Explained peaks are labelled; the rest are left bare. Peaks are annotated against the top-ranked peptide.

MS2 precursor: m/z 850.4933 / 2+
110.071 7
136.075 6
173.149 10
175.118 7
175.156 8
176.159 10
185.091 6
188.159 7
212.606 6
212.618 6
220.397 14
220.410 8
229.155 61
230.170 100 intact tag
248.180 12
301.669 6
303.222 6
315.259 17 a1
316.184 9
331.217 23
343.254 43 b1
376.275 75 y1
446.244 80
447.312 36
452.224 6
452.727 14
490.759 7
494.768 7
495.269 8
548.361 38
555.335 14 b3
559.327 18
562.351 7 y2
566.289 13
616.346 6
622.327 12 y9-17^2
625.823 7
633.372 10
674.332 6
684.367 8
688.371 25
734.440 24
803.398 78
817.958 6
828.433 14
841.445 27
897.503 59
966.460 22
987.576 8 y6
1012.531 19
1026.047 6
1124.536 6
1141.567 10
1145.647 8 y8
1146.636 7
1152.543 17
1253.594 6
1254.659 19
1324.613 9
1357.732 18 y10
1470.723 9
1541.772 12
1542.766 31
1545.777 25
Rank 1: (+229.16)-LPDGTPVTQWK(+229.16) (secure, 98%)
Calculated monoisotopic mass: 1698.9711 Da | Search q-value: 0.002 | Protein match: Aminopeptidase (DQK91_10095, A0A6P1ZL25) | Species: Oceanidesulfovibrio marinus | Measured neutral mass: 1698.972 Da | Order not shown by the fragments: P2-D3, G4-T5, P6-Q9

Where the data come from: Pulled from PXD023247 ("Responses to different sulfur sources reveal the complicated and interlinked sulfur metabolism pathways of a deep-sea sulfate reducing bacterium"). Species sampled: Oceanidesulfovibrio marinus. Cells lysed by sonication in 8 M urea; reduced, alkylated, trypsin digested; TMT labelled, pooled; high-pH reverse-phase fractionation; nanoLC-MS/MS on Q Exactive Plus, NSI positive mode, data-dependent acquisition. Experimental condition: run type: fraction series; strain: CS1; material: cells. Digest: trypsin. Run on Q Exactive Plus, fragmented with HCD.